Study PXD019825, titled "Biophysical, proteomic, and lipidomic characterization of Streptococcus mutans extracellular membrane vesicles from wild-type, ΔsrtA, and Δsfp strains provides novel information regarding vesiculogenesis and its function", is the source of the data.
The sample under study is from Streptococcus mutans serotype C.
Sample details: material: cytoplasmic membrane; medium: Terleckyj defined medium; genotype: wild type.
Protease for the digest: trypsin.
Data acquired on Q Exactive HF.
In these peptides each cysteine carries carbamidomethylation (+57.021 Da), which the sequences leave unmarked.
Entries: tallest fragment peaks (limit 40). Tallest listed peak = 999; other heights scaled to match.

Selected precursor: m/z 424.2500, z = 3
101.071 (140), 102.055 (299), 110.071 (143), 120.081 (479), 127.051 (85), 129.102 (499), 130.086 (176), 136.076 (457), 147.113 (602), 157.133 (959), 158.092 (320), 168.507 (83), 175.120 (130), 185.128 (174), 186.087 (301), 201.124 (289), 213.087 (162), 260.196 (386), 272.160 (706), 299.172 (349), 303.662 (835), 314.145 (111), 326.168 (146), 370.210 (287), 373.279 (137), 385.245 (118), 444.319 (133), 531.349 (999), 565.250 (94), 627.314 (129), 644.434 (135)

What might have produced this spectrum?
AINAQEISALIK
P(correct): 0.99

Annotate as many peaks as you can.
101.07  imm Q
102.06  imm E
129.10  y1-H2O
130.09  y1-NH3
147.11  y1
157.13  a2
158.09  internal NA-CO
185.13  b2
186.09  internal NA
201.12  internal IS
260.20  y2
272.16  internal ISA
299.17  b3
314.15  internal NAQ
370.21  b4
373.28  y3
385.25  internal ISAL
444.32  y4
531.35  y5
627.31  b6
644.43  y6